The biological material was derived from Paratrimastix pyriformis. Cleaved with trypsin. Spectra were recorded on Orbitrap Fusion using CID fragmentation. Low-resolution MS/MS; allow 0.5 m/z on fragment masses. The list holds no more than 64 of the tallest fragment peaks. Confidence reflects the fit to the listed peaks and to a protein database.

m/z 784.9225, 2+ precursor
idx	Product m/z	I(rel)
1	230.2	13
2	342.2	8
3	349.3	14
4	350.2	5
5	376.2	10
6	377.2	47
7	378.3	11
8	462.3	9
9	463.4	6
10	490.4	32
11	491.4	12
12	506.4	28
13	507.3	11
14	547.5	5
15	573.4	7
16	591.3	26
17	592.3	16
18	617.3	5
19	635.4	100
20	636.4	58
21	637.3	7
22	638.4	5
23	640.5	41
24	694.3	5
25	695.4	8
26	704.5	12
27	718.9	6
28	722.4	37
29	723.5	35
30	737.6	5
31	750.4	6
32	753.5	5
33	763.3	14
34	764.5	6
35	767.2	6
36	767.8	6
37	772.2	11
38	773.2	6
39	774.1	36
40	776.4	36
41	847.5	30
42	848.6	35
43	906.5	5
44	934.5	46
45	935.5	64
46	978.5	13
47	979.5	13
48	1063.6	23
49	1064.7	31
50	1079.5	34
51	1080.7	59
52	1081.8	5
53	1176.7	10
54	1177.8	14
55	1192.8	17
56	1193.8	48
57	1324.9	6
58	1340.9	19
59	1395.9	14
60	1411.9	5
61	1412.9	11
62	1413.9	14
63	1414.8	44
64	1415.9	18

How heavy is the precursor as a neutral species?
1567.830 Da, i.e. (m/z − 1.00728) × 2.

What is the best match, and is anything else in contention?
  [+229.1629]-FITMPDEIFAR (99%)

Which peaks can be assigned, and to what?
349.3,a1
377.2,b1
378.3,b1+i
462.3,a2
490.4,b2
491.4,b2+i
506.4,y4
507.3,y4+i
573.4,b3-H2O
591.3,b3
617.3,y5-H2O
635.4,y5
694.3,a4
704.5,b4-H2O
722.4,b4
750.4,y6
776.4,precursor-H2O^2
847.5,y7
906.5,a6
934.5,b6
978.5,y8
1063.6,b7
1079.5,y9
1176.7,b8
1192.8,y10

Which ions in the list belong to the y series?
y4, y5, y6, y7, y8, y9 and y10.

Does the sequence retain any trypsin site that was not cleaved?
Missed sites: 0.